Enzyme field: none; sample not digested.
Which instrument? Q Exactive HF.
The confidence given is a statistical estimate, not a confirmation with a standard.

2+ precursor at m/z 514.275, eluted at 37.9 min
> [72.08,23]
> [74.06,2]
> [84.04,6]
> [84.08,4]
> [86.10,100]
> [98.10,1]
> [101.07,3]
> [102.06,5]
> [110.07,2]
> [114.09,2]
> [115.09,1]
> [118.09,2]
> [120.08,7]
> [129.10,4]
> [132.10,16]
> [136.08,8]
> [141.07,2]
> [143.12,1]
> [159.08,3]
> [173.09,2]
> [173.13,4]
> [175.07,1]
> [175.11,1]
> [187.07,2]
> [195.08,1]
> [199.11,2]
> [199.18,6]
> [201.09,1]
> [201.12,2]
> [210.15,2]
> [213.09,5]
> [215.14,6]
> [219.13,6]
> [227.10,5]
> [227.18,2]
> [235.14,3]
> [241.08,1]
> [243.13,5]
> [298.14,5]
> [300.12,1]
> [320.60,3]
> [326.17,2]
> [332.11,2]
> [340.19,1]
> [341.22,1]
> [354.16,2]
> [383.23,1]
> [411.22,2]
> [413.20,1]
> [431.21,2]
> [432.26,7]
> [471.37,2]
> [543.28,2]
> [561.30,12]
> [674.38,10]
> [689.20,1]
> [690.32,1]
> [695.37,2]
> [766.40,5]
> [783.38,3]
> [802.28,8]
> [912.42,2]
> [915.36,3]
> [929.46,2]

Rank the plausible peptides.
[Gln->pyro-Glu]-QEILERTGV
Probability correct: 0.99

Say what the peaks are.
- 72.08: Imm-V
- 74.06: Imm-T
- 84.04: a1
- 86.10: Imm-L/I
- 101.07: Imm-Q
- 102.06: Imm-E
- 118.09: y1
- 141.07: internal TG-H2O
- 159.08: internal TG
- 175.11: y2
- 199.18: internal IL-CO
- 213.09: a2
- 215.14: internal EI-CO
- 227.18: internal IL
- 241.08: b2
- 243.13: internal EI
- 326.17: a3
- 354.16: b3
- 432.26: y4
- 543.28: y5-H2O
- 561.30: y5
- 674.38: y6

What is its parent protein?
Vigilin (HDLBP, Q00341), residues 319 to 327.